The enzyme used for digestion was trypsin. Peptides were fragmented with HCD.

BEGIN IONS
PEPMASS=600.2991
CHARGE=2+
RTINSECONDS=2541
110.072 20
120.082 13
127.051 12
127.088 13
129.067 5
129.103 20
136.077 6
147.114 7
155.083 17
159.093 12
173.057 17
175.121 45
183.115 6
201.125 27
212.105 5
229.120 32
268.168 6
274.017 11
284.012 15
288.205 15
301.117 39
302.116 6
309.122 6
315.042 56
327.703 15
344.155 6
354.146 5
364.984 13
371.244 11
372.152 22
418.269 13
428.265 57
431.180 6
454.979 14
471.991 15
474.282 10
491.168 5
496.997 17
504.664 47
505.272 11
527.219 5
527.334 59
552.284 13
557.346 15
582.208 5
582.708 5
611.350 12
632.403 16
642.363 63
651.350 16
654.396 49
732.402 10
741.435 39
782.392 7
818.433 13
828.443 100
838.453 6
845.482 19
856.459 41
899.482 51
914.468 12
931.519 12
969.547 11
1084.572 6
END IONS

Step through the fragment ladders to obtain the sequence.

Precursor m/z 600.2991, charge 2+, neutral mass 1198.584 Da.

y series, C-terminal residue first, counted from water plus a proton (19.018):
y1 175.121: +156.103 = R
y3 371.244: +196.123 = possibly P + V
y4 428.265: +57.021 = G
y5 527.334: +99.069 = V
y6 642.363: +115.029 = D
y7 828.443: +186.080 = W
y8 899.482: +71.039 = A
End of the y ladder to MH+: 300.11 = possibly H + Y, or N + W

For the b series, read from the N-terminus and start from a proton (1.007):
b2 173.057: +172.050 = possibly D + G
b3 301.117: +128.060 = Q
b4 372.152: +71.035 = A

So far the sequence reads <gap 172.050>QAWDVG<gap 196.123>R, with masses in place of the unread parts.

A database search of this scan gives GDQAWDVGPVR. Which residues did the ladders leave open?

- GD: calculated 172.048, observed 172.050
- PV: calculated 196.121, observed 196.123
Calculated mass 1198.573 Da; observed 1198.584 Da.

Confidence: almost certain, 99%
Matched peaks: 175.12 = y1, 371.24 = y3, 428.27 = y4, 527.33 = y5, 642.36 = y6, 828.44 = y7, 899.48 = y8, 173.06 = b2, 301.12 = b3, 372.15 = b4, 505.27 = y9-H2O^2, 354.15 = b4-H2O, 159.09 = imm. W